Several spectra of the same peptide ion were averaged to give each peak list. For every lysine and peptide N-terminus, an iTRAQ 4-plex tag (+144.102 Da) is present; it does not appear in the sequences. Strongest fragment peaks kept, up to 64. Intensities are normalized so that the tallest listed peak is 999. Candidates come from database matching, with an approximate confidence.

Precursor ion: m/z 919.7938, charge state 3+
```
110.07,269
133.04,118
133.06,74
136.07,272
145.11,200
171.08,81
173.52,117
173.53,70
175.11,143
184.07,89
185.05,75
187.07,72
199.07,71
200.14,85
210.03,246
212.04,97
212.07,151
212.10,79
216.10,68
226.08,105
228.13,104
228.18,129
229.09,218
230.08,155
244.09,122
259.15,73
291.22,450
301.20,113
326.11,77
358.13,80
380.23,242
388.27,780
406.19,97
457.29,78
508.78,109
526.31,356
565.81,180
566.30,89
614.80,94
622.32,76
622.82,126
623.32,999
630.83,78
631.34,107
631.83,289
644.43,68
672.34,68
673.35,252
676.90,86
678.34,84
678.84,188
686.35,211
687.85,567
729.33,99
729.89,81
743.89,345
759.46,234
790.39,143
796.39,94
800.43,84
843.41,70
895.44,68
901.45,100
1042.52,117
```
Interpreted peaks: y1 (291.22) | y2 (388.27) | y5 (729.33) | b1 (259.15) | b3 (644.43) | b4 (759.46) | b4 2+ (380.23) | b6 2+ (508.78) | b7 2+ (565.81) | b8 2+ (623.32) | b10 2+ (743.89) | b11 2+ (800.43) | b13 2+ (901.45) | y3-H3PO4 (457.29) | b8-NH3 2+ (614.80) | b9-H2O 2+ (678.34) | b9-NH3 2+ (678.84) | int NL-CO (200.14) | int DQ-CO (216.10) | int NL (228.13) | int ND (230.08) | int DQ (244.09) | int QND (358.13) | tag ion (145.11) | b7 2+ M+1 (566.30)
Putative peptide: NKIDEQNDQIISDNLSSS(ph)PK [moderate, 80%] / NKIDEQNDQIISDNLS(ph)SSPK [very low, 10%] / NKIDEQNDQIISDNLSS(ph)SPK [very low, 5%]

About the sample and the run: Sample from Plasmodium falciparum. Fragmentation by HCD.